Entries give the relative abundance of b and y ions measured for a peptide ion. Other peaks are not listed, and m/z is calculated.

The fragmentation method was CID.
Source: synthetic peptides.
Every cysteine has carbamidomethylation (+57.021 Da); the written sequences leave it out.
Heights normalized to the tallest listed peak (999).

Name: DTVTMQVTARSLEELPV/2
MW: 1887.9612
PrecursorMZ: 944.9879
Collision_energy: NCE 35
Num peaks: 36
316.15 5 b3
328.22 57 y3
417.20 27 b4
457.27 32 y4
507.28 11 y9++
548.24 87 b5
552.28 31 b10++
586.31 85 y5
607.34 37 y11++
652.34 43 b12++
671.37 46 y12++
676.30 37 b6
699.39 110 y6
716.86 365 b13++
736.89 24 y13++
775.37 63 b7
781.38 999 b14++
786.42 81 y7
787.42 164 y14++
836.95 58 y15++
837.92 695 b15++
876.41 70 b8
886.45 324 b16++
887.47 166 y16++
1013.56 7 y9
1103.55 88 b10
1114.61 10 y10
1190.58 56 b11
1213.68 5 y11
1303.67 126 b12
1341.74 20 y12
1432.71 23 b13
1561.75 132 b14
1573.83 2 y14
1672.89 13 y15
1674.84 574 b15

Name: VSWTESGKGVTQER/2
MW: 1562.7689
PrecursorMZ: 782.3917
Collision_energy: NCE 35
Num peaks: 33
304.16 20 y2
373.19 12 b3
409.23 7 y7++
432.22 40 y3
437.74 6 y8++
438.22 8 b8++
474.23 30 b4
481.26 40 y9++
516.26 13 b10++
533.27 220 y4
545.78 39 y10++
596.30 150 y11++
603.28 30 b5
632.34 73 y5
689.34 999 y12++
689.36 999 y6
690.31 185 b6
695.34 7 b13++
732.86 273 y13++
747.33 23 b7
817.45 106 y7
874.47 268 y8
875.43 129 b8
932.45 43 b9
961.51 440 y9
1031.52 93 b10
1090.55 221 y10
1132.56 19 b11
1191.60 133 y11
1260.62 13 b12
1377.68 14 y12
1389.66 35 b13
1464.71 1 y13

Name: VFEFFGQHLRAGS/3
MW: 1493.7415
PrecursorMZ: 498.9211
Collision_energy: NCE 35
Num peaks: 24
234.11 1 y3
247.14 293 b2
252.15 1 y5++
320.68 14 y6++
376.19 69 b3
384.71 6 y7++
390.21 21 y4
413.22 65 y8++
486.75 69 y9++
503.29 9 y5
523.26 17 b4
553.28 1 b9++
560.29 400 y10++
631.33 5 b10++
640.35 18 y6
670.32 13 b5
695.36 12 b12++
698.34 999 y12++
727.34 3 b6
768.41 4 y7
825.43 7 y8
855.40 1 b7
972.50 3 y9
1119.57 1 y10

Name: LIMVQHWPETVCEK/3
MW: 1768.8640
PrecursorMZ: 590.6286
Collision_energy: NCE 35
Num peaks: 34
227.18 59 b2
268.13 1 y4++
276.16 1 y2
318.65 1 y5++
358.22 13 b3
431.70 21 y7++
436.19 4 y3
454.74 12 b7++
457.28 9 b4
503.27 4 b8++
524.74 5 y8++
535.25 4 y4
567.79 12 b9++
585.34 1 b5
593.27 1 y9++
618.32 3 b10++
636.30 10 y5
657.30 48 y10++
667.85 2 b11++
706.84 126 y11++
722.40 5 b6
747.87 1 b12++
765.34 8 y6
772.36 999 y12++
828.90 30 y13++
862.40 29 y7
908.48 9 b7
1005.53 1 b8
1048.48 4 y8
1134.58 1 b9
1185.54 1 y9
1313.59 1 y10
1334.69 1 b11
1412.66 1 y11

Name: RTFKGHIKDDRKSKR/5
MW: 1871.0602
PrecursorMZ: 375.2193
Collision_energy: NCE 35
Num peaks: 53
152.11 3 y2++
173.45 1 y4+++
175.12 131 y1
178.44 20 b4+++
197.45 7 b5+++
203.12 2 b3++
225.49 94 y5+++
243.14 16 b6+++
258.16 257 b2
259.67 19 y4++
263.83 999 y6+++
267.16 11 b4++
280.83 1 b7+++
295.67 16 b5++
302.17 26 y7+++
303.21 16 y2
323.53 178 b8+++
337.72 208 y5++
344.87 47 y8+++
361.87 424 b9+++
364.20 380 b6++
382.56 96 y9+++
390.25 28 y3
395.24 740 y6++
400.22 114 b10+++
405.22 129 b3
420.75 258 b7++
428.25 55 y10+++
447.26 366 y11+++
452.25 16 b11+++
452.75 312 y7++
489.95 147 y12+++
494.95 12 b12+++
516.80 186 y8++
518.34 54 y4
533.32 341 b4
538.98 10 y13+++
542.31 368 b9++
572.66 12 y14+++
573.34 82 y9++
590.34 11 b5
599.82 13 b10++
641.87 3 y10++
670.38 16 y11++
674.44 2 y5
677.87 1 b11++
727.40 10 b6
785.43 1 b13++
789.47 2 y6
840.48 6 b7
858.49 8 y14++
968.58 1 b8
1083.61 1 b9

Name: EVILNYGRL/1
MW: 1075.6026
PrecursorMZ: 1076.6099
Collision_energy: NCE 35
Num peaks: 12
342.20 35 b3
345.22 23 y3
455.29 8 b4
508.29 98 y4
569.33 65 b5
622.33 76 y5
732.39 45 b6
735.41 82 y6
789.41 25 b7
848.50 39 y7
945.52 999 b8
947.57 879 y8

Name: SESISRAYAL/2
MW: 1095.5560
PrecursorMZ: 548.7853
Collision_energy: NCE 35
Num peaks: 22
203.14 360 y2
217.08 222 b2
304.11 60 b3
366.19 180 b7++
366.20 180 y3
397.23 9 y7++
417.20 63 b4
437.24 86 y4
440.75 70 y8++
447.72 115 b8++
483.24 910 b9++
504.23 44 b5
505.27 23 y9++
593.34 96 y5
660.33 160 b6
680.37 368 y6
731.37 299 b7
793.46 98 y7
880.49 532 y8
894.43 999 b8
965.47 456 b9
1009.53 2 y9

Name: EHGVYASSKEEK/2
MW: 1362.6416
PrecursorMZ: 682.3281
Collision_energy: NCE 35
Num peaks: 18
267.11 241 b2
276.16 117 y2
324.13 107 b3
405.20 154 y3
423.20 340 b4
480.23 39 b9++
533.29 111 y4
586.26 121 b5
609.28 28 b11++
617.81 999 y11++
620.33 167 y5
707.36 75 y6
778.39 284 y7
941.46 785 y8
1040.53 15 y9
1088.50 59 b10
1097.55 652 y10
1217.54 58 b11

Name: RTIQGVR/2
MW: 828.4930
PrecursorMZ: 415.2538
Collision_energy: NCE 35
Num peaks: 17
175.12 624 y1
230.14 23 y4++
250.15 22 b4++
258.16 71 b2
274.19 34 y2
278.66 39 b5++
286.68 52 y5++
328.20 85 b6++
331.21 116 y3
337.20 370 y6++
371.24 248 b3
459.27 133 y4
499.30 510 b4
556.32 312 b5
572.35 301 y5
655.39 999 b6
673.40 603 y6

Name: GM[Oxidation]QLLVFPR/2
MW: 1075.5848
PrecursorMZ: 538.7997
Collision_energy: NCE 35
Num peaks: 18
175.12 19 y1
205.06 45 b2
272.17 273 y2
316.20 3 y5++
333.12 64 b3
419.24 999 y3
436.77 54 y7++
446.21 197 b4
510.29 28 y8++
518.31 359 y4
559.29 207 b5
631.39 323 y5
658.36 722 b6
744.48 110 y6
805.43 258 b7
872.54 191 y7
902.48 17 b8
1019.57 1 y8

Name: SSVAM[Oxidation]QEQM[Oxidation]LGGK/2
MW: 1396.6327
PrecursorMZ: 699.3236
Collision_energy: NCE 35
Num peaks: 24
204.13 67 y2
261.16 457 y3
274.14 75 b3
345.18 147 b4
374.24 327 y4
453.72 16 y8++
492.21 155 b5
521.28 354 y5
527.24 445 y9++
562.76 999 y10++
612.29 900 y11++
620.27 167 b6
649.33 564 y6
749.31 216 b7
778.38 572 y7
877.37 127 b8
906.43 860 y8
1024.41 236 b9
1053.47 736 y9
1124.51 447 y10
1137.49 481 b10
1194.51 280 b11
1223.58 29 y11
1251.53 111 b12